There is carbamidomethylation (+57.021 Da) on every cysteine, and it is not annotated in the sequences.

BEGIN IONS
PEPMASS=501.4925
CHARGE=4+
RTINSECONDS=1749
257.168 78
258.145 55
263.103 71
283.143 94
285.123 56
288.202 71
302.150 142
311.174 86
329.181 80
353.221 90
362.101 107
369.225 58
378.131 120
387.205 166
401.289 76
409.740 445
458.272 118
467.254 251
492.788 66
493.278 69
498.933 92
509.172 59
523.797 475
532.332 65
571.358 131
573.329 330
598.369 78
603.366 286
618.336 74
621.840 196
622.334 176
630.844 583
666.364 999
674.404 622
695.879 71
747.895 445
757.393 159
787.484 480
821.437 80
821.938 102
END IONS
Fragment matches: y3 +PPR = 369.23, y7^2+ = 409.74, y8^2+ +D = 467.25, y9^2+ +L = 523.80, y10^2+ +V = 573.33, y11^2+ +D = 630.84, y12^2+ +A = 666.36, y13^2+ +Y = 747.90, y13^3+ = 498.93, y14^2+ +F = 821.44, b3 +MDD = 362.10, b4 +F = 509.17, y11-H2O^2+ = 621.84, y11-NH3^2+ = 622.33, int DF = 263.10, int DDF = 378.13, y14^2+ isotope = 821.94
Top candidate: MDDFYADVLDHVGRPPR, probability 99%
Chemical formula: C88H131N25O27S | Precursor error: +2.1 ppm | Explained intensity: 59% | Backbone bonds with an ion: 9 of 16 | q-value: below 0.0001 | Source protein: Uncharacterized protein (MXAN_5288, Q1D1N3) | Location: 85-101 | Neutral mass: 2001.941 Da
Probably co-isolated: NTLAAMLIR, charge 2, m/z 501.79; its peaks: y2 = 288.20, b3 = 329.18, y3 = 401.29, y5 = 603.37, y6 = 674.40, y7 = 787.48

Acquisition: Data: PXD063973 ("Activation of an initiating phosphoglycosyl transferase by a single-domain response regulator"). Organism: Myxococcus xanthus DK 1622. Recorded for this sample: strain: DK1622 background; material: cells. Peptides were generated by digestion with trypsin. Mass spectrometer Orbitrap Exploris 480, fragmentation HCD.